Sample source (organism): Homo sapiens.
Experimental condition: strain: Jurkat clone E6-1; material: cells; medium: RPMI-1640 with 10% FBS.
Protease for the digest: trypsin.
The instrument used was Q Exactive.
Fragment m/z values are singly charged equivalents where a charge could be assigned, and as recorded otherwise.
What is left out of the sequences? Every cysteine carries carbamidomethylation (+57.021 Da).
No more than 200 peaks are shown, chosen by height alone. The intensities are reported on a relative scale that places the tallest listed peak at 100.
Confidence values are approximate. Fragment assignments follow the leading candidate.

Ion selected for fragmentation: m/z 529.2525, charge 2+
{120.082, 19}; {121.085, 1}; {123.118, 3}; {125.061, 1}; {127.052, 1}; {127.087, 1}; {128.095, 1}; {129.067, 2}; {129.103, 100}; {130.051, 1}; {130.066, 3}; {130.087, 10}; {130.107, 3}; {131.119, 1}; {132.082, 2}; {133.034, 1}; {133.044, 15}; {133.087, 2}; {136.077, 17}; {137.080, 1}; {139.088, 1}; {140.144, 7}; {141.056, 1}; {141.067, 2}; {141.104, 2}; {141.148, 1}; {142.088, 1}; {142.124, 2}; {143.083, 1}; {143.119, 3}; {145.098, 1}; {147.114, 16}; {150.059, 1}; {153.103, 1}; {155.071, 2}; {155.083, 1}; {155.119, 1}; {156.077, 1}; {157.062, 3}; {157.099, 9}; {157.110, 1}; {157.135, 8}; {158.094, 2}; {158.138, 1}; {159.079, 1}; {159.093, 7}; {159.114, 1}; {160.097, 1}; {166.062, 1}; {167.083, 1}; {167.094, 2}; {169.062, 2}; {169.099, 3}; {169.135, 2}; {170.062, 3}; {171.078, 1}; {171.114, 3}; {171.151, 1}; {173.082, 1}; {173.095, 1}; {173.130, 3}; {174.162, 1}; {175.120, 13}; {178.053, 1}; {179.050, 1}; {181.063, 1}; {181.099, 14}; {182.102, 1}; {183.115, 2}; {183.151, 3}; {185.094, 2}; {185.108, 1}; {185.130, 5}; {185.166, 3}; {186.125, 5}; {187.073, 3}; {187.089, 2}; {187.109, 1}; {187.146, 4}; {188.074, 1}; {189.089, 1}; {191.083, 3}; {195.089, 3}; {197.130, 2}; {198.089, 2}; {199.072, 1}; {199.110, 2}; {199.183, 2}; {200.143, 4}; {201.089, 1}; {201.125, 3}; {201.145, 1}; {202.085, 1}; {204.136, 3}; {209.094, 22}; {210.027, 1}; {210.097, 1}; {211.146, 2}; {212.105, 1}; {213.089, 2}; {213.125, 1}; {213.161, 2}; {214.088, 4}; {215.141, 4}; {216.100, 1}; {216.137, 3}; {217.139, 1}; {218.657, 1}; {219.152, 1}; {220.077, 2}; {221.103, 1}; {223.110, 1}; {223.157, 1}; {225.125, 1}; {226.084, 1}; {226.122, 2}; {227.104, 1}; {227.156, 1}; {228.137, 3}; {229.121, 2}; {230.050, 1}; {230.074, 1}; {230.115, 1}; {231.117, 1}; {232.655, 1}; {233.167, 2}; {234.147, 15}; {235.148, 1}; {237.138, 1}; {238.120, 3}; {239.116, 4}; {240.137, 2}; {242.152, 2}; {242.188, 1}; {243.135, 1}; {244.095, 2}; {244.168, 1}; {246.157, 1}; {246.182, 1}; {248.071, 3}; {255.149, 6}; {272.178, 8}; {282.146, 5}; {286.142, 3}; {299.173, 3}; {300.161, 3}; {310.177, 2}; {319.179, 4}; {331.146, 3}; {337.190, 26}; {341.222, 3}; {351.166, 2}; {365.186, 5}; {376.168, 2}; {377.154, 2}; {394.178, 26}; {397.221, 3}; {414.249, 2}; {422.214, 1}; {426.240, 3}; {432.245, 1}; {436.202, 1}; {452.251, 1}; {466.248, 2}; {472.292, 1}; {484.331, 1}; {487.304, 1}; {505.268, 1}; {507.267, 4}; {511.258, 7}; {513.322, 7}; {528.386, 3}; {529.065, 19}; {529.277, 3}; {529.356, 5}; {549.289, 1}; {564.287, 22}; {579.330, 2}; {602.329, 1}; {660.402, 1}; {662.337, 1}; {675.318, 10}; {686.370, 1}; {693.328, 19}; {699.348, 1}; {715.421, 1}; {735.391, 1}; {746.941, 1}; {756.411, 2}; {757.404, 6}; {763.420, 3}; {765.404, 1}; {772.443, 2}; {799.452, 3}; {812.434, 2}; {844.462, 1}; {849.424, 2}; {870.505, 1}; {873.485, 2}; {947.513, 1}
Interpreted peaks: y1 +K (147.11), y2 +S (234.15), y3 +C (394.18), y4 +L (507.27), y5 +G (564.29), y6 +E (693.33), y8 +GV (849.42), b2 +[Gln->pyro-Glu]-QP (209.09), b4 +GV (365.19), y1-H2O (129.10), y1-NH3 (130.09), y2-H2O (216.14), y3-H2O (376.17), y3-NH3 (377.15), y6-H2O (675.32), b2-H2O (191.08), a2 (181.10), a3 (238.12), a4 (337.19), internal EGL-H2O (282.15), internal GVE (286.14), internal EGL (300.16), internal GLC (331.15), imm C(cam) (133.04), a2 M+1 (182.10), b2 M+1 (210.10), y2 M+1 (235.15)
Rank 1: [Gln->pyro-Glu]-QPGVEGLCSK
Posterior probability: 99%
Not ruled out: none in contention
Modified residues: cyclisation to pyroglutamate on the N-terminus | Chemical formula: C44H72N12O16S | Calculated monoisotopic mass: 1056.4910 Da | Backbone bonds with an ion: 7 of 9 | From protein: Zinc finger FYVE domain-containing protein 16 (ZFYVE16, Q7Z3T8) | Order taken from the database: Q1-P2, G3-V4